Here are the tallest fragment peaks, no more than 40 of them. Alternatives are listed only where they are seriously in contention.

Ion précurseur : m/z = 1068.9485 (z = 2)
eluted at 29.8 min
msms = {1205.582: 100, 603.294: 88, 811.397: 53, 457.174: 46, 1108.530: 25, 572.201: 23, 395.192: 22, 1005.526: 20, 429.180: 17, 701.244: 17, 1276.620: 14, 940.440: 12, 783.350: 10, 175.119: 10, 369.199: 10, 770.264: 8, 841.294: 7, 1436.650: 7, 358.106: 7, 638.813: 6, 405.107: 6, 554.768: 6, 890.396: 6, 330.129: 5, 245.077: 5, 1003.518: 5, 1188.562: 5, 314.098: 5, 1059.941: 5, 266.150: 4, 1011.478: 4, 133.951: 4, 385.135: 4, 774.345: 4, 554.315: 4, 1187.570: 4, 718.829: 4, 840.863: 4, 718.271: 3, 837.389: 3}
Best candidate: C(+39.99)VDVDEC(+57.02)APPAEPC(+57.02)GKGHR
Confidence: 0.70
Alternative assignments: another sequence or form (0.30)
Fragment ions: {"175.119": "y1", "369.199": "y3", "554.315": "y5", "811.397": "y7", "940.440": "y8", "1011.478": "y9", "1108.530": "y10", "554.768": "y10++", "1205.582": "y11", "603.294": "y11++", "1276.620": "y12", "638.813": "y12++", "1436.650": "y13", "718.829": "y13++", "783.350": "y14++", "840.863": "y15++", "890.396": "y16++", "358.106": "b3", "457.174": "b4", "572.201": "b5", "701.244": "b6", "1187.570": "y11-H2O", "1188.562": "y11-NH3", "774.345": "y14-H2O++", "429.180": "a4", "1059.941": "parent-H2O++", "245.077": "internal-DE", "266.150": "internal-APP", "330.129": "internal-DVD", "395.192": "internal-PPAE", "405.107": "internal-DEC(+57.02)"}

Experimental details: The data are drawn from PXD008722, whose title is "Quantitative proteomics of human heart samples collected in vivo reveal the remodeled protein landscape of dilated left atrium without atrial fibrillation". The sample was obtained from Homo sapiens. Recorded for this sample: material: right atrium biopsy; clinical group: mitral valve regurgitation; fraction: 11. The peptides result from digestion with trypsin. Measured on Q Exactive (HCD).